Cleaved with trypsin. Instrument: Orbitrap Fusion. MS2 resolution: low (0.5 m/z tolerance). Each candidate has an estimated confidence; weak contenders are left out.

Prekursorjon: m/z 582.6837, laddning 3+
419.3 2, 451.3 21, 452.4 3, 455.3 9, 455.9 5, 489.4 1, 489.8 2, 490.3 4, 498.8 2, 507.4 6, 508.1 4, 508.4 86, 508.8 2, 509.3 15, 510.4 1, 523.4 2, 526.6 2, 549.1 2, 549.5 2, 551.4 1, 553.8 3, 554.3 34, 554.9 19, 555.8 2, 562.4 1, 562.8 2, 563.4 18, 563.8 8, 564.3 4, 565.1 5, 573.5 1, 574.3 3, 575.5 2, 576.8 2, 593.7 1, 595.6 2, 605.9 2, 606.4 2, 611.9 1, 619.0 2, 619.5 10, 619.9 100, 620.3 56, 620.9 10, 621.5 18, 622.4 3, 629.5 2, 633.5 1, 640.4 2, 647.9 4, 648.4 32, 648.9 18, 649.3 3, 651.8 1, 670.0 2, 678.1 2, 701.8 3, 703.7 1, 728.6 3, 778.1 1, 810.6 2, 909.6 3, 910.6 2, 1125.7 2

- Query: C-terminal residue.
  Lysine [K].

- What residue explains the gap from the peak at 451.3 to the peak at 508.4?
  Spacing 57.1 -> glycine (G), residue mass 57.0.

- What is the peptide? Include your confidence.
  (tmtpro)-AALSYVSEIGK(tmtpro)
ID confidence: 99%

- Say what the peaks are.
  b9++ (619.9), y2 (508.4), b8-H2O++ (554.3), b10++ (648.4), y1 (451.3), b8++ (563.4), y3 (621.5), a4 (619.5), b6++ (455.3), b6 (909.6), y1 M+1 (452.4), y3 M+1 (622.4), b5 (810.6), b6 M+1 (910.6)